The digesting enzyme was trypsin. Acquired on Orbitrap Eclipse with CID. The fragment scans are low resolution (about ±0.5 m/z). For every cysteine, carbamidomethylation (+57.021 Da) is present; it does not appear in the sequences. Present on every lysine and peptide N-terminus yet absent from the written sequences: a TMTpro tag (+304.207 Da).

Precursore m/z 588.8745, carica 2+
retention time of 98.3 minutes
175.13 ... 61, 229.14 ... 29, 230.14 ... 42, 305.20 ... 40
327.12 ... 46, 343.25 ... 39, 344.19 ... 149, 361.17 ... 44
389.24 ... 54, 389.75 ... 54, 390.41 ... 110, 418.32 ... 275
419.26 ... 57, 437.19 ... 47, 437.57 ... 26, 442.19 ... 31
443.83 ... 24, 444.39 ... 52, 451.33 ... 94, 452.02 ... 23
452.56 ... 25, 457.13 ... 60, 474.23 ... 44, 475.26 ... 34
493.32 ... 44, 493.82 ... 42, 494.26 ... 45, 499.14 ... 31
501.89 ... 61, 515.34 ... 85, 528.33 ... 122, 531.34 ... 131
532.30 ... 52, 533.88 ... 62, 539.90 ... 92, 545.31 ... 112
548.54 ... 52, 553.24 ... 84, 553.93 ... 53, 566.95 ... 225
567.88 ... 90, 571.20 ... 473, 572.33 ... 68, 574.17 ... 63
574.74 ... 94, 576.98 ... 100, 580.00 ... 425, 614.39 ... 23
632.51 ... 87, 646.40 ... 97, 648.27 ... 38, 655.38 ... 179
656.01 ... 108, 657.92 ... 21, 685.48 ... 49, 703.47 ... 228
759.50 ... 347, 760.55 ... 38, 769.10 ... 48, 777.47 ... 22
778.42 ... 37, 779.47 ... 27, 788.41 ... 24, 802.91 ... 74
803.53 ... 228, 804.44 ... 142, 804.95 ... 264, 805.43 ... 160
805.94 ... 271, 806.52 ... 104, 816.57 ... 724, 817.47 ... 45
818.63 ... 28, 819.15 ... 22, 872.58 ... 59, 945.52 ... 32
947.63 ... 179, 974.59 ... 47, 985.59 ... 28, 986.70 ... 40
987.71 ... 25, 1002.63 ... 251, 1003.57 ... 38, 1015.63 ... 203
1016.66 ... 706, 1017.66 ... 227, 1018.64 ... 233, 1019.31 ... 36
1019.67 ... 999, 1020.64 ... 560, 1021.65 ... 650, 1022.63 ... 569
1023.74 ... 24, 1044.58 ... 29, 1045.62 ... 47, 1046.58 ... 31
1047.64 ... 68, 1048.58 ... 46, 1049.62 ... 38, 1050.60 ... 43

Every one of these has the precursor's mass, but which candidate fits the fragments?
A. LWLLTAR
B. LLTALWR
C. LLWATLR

Candidate B. Matches among the b and y ions: 4 for A, 12 for B and 8 for C.

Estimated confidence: confident, 99%
Assigned peaks:
- 175.13: y1 +R
- 361.17: y2 +W
- 474.23: y3 +L
- 545.31: y4 +A
- 646.40: y5 +T
- 759.50: y6 +L
- 418.32: b1 +L
- 531.34: b2 +L
- 632.51: b3 +T
- 703.47: b4 +A
- 816.57: b5 +L
- 1002.63: b6 +W
- 344.19: y2-17
- 528.33: y4-17
- 614.39: b3-18
- 685.48: b4-18
- 390.41: a1
- 580.00: prec-18(2+)
- 419.26: b1 isotope
- 532.30: b2 isotope
- 760.55: y6 isotope
- 817.47: b5 isotope
- 1003.57: b6 isotope